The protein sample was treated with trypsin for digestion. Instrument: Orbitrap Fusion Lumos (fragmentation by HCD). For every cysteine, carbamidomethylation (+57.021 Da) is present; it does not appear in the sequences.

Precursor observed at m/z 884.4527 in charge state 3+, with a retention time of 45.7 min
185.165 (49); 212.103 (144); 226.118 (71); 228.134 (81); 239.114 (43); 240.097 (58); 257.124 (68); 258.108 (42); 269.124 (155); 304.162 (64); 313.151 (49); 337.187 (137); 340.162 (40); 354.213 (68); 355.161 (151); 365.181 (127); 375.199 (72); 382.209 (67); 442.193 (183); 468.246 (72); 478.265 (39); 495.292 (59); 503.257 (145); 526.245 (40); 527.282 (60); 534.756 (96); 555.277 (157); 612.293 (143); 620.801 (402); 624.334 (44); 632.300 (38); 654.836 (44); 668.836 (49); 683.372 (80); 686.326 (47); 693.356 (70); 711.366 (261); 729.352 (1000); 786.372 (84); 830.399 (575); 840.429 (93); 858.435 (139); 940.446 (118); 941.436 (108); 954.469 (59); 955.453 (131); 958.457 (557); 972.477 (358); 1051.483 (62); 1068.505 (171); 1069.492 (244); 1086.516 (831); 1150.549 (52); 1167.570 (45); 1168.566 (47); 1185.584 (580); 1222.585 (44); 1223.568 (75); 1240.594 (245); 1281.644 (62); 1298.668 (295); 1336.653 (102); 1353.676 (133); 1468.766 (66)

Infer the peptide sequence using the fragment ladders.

The precursor's neutral mass is 2650.336 Da, given m/z 884.4527 and charge 3+.

Starting from water plus a proton (19.018), the y series reads from the C-terminus:
y2 304.162: +285.144 = a gap (could be E + R, or V + W, in either order)
y3 375.199: +71.037 = A
y4 503.257: +128.058 = Q
y5 632.300: +129.043 = E
y6 729.352: +97.052 = P
y7 830.399: +101.047 = T
y8 958.457: +128.058 = Q
y9 1086.516: +128.059 = Q
y10 1185.584: +99.068 = V
y11 1298.668: +113.084 = L/I
y13 1468.766: +170.098 = a gap (could be A + V, or G + L/I, in either order)
Between the last y ion and the whole peptide (MH+): 1182.58 = residues not identified by this step

b ladder as read from the N-terminus, with a proton (1.007) as the base:
b? 313.151: +312.144 = residues not identified by this step
b? 442.193: +129.042 = E
b? 555.277: +113.084 = L/I
b? 612.293: +57.016 = G
b? 711.366: +99.073 = V
b? 858.435: +147.069 = F
b? 972.477: +114.042 = N
b? 1240.594: +268.117 = a gap (could be H + M, in either order)
b? 1353.676: +113.082 = L/I

Between the cleavages of b 972.477 and y 1468.766, by the precursor mass: 211.11 = a gap (could be N + P, in either order)
Between the cleavages of b 1240.594 and y 1468.766, by the precursor mass: 57.01 = G

Result: <312.144>ELGVFN<211.11>GLLVQQTPEQA<285.144>, incomplete where a mass is shown. L = Leu or Ile.

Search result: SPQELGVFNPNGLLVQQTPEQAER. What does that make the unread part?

312.144: SPQ, 312.143 by calculation
211.11: PN, 211.096 by calculation
285.144: ER, 285.144 by calculation
Total: 2650.335 Da calculated, 2650.336 Da from the precursor.

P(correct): 0.99
Peak annotations:
304.162 y2 +ER
375.199 y3 +A
503.257 y4 +Q
632.300 y5 +E
729.352 y6 +P
365.181 y6^2+
830.399 y7 +T
958.457 y8 +Q
1086.516 y9 +Q
1185.584 y10 +V
1298.668 y11 +L
1468.766 y13 +GL
313.151 b3 +SPQ
442.193 b4 +E
555.277 b5 +L
612.293 b6 +G
711.366 b7 +V
858.435 b8 +F
972.477 b9 +N
1240.594 b12 +PNG
1353.676 b13 +L
940.446 y8-18
941.436 y8-17
1068.505 y9-18
1069.492 y9-17
534.756 y9-18^2+
1167.570 y10-18
1168.566 y10-17
1281.644 y11-17
693.356 b7-18
954.469 b9-18
955.453 b9-17
1222.585 b12-18
1223.568 b12-17
1336.653 b13-17
527.282 a5
683.372 a7
212.103 int. NP
226.118 int. PQ
228.134 int. VQ
240.097 int. QE-18
257.124 int. QQ
258.108 int. QE
269.124 int. PNG
355.161 int. PQE
382.209 int. PNGL
468.246 int. PQEL
495.292 int. PNGLL
624.334 int. PQELGV